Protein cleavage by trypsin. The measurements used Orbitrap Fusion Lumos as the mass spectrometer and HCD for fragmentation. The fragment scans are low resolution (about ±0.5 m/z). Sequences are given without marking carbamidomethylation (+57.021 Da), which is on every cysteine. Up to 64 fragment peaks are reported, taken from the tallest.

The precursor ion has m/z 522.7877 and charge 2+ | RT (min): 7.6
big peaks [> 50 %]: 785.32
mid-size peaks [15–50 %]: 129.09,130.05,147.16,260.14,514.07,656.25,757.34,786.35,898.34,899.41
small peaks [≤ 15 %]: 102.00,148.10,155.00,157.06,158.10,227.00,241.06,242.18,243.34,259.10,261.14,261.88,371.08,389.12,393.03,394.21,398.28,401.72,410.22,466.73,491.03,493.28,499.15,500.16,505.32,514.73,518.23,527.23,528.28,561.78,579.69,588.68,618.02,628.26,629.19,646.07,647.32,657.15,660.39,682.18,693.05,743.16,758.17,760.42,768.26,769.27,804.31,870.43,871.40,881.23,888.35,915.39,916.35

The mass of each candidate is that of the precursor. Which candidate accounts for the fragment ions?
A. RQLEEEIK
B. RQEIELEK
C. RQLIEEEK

A
Totals of matched b and y ions: 13 for A, 10 for B and 7 for C.

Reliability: confident
Peak identities:
mz,ion
147.16,y1
260.14,y2
389.12,y3
518.23,y4
647.32,y5
888.35,y7
398.28,b3
527.23,b4
656.25,b5
785.32,b6
898.34,b7
242.18,y2-H2O
371.08,y3-H2O
500.16,y4-H2O
629.19,y5-H2O
768.26,b6-NH3
628.26,a5
757.34,a6
129.09,a1 or y1-H2O
870.43,y7-H2O or a7
514.07,precursor-H2O++
528.28,b4 13C
657.15,b5 13C
769.27,b6-NH3 13C
786.35,b6 13C
899.41,b7 13C